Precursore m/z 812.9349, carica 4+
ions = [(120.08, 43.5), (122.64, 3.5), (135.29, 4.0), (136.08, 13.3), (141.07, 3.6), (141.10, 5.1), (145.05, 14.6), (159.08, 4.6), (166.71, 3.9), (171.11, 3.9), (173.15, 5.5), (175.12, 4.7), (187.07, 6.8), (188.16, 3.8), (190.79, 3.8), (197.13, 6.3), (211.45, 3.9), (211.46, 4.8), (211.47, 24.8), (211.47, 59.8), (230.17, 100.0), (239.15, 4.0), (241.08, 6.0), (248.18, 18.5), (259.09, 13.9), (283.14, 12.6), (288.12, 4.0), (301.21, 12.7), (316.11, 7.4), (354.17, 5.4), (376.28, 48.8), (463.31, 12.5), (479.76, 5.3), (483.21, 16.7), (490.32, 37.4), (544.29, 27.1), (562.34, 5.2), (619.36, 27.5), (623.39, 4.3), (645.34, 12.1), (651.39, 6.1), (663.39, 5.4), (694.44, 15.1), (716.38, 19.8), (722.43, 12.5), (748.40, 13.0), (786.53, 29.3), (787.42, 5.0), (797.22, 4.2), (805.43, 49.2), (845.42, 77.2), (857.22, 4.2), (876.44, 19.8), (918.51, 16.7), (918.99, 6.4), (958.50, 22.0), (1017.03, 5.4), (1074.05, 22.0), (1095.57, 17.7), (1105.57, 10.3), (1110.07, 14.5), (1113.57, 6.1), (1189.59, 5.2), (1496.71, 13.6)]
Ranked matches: {"[TMT6plex]-AQDTAELFFEDVRLPANALLGEENK[TMT6plex]": 0.99}
Modified residues: a TMT 6/10/11-plex tag on the N-terminus and a TMT 6/10/11-plex tag on K25
Molecular formula: C139[13C]8H232N34[15N]2O46
Bonds covered: 17 of 24
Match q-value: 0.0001
Protein: Long-chain specific acyl-CoA dehydrogenase, mitochondrial (Acadl, P51174)
Protein's organism: Mus musculus
Observed mass: 3247.710 Da
Assigned peaks: 376.28 (y1), 490.32 (y2), 619.36 (y3), 748.40 (y4), 805.43 (y5), 918.51 (y6), 301.21 (b1), 544.29 (b3), 645.34 (b4), 716.38 (b5), 845.42 (b6), 958.50 (b7), 1105.57 (b8), 1496.71 (b11), 876.44 (b13^2), 1017.03 (b16^2), 1074.05 (b17^2), 787.42 (y5-H2O), 159.08 (int. GE-CO), 171.11 (int. LG), 187.07 (int. GE), 241.08 (int. EE-H2O), 259.09 (int. EE), 283.14 (int. PAN), 288.12 (int. DTA), 316.11 (int. GEE), 120.08 (F immonium), 230.17 (whole tag)

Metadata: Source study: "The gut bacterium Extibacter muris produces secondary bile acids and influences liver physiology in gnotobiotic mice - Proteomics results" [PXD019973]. organism=Mus musculus. Protease: trypsin. The spectra were recorded on Q Exactive HF.